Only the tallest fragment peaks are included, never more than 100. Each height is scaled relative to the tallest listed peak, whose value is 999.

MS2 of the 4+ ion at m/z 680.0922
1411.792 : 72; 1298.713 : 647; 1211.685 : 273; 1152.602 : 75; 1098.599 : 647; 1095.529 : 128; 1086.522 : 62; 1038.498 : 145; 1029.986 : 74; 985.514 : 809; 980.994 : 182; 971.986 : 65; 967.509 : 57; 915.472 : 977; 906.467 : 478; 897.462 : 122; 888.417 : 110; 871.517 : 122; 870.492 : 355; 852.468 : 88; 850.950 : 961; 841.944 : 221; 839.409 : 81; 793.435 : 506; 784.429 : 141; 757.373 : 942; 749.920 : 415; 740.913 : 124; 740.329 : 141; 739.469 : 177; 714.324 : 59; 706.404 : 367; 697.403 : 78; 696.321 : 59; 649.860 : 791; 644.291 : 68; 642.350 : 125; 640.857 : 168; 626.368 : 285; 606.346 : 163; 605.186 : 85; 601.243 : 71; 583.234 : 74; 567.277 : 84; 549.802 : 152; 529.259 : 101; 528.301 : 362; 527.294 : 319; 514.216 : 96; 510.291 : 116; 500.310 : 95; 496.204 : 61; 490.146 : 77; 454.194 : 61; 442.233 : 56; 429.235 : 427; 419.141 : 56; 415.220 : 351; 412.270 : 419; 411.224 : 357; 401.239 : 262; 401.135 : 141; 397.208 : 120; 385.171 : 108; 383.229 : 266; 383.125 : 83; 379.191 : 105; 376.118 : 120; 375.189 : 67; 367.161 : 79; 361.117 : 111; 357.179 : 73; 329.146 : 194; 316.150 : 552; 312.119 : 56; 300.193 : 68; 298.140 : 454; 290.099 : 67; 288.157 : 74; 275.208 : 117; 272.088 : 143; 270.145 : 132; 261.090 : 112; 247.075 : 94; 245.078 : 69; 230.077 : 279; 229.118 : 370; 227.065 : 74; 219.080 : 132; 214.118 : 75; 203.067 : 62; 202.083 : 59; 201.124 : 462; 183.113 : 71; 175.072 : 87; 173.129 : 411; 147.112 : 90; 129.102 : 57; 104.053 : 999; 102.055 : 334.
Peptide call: IDSIVNDMEDSSISLIDMLVDHKK
Posterior probability: 99%
Modified residues: none | Monoisotopic mass: 2716.3299 Da | Mass error: +3.6 ppm | From protein: MotA/TolQ/ExbB proton channel (Celly_1826, F0RC15) | Position in protein: 222-245 | Measured neutral mass: 2716.340 Da
Marked peaks: immonium M = 104.053, y16^2 = 915.472, y15^2 = 850.950, b7 = 757.373, y8 = 985.514, y11^2 = 649.860, y9 = 1098.599, y11 = 1298.713, b3 = 316.150, y14^2 = 793.435, y16-18^2 = 906.467, a2 = 201.124, b3-18 = 298.140, b4 = 429.235, y3 = 412.270, y13^2 = 749.920, b2 = 229.118, y12^2 = 706.404, b5 = 528.301, b4-18 = 411.224, y7 = 870.492, int DSIV = 415.220, immonium E = 102.055, y4 = 527.294, y5 = 626.368, int ND = 230.077, y10 = 1211.685, a4 = 401.239, y15-18^2 = 841.944, int VND = 329.146, y17^2 = 980.994, y11-18^2 = 640.857, y10^2 = 606.346, y9^2 = 549.802, y18^2 = 1038.498, int DSS-18 = 272.088, y14-18^2 = 784.429, int DM-28 = 219.080, y19^2 = 1095.529, b6 = 642.350, y13-18^2 = 740.913, int DME = 376.118, y2 = 275.208, b5-18 = 510.291, int ME = 261.090, int NDM = 361.117, b8 = 888.417, a5 = 500.310, int DM = 247.075, y1 = 147.112, int SS = 175.072, y12-18^2 = 697.403, int VN = 214.118, a3 = 288.157, int ED-18 = 227.065, y18-17^2 = 1029.986, y12 = 1411.792, int ED = 245.078, int SIV = 300.193, int SSIS = 375.189, int DSS = 290.099, y17-18^2 = 971.986, y19-18^2 = 1086.522, int DS = 203.067, int ND-28 = 202.083, y8-18 = 967.509, y1-18 = 129.102, int EDSS = 419.141, int IVND = 442.233

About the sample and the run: The study's record names Cellulophaga lytica and Pseudosulfitobacter pseudonitzschiae. Experimental condition: material: cells from agar colonies; medium: RMAR agar (1.2% agar). The digesting enzyme was trypsin. Acquisition: HCD on Orbitrap Exploris 480.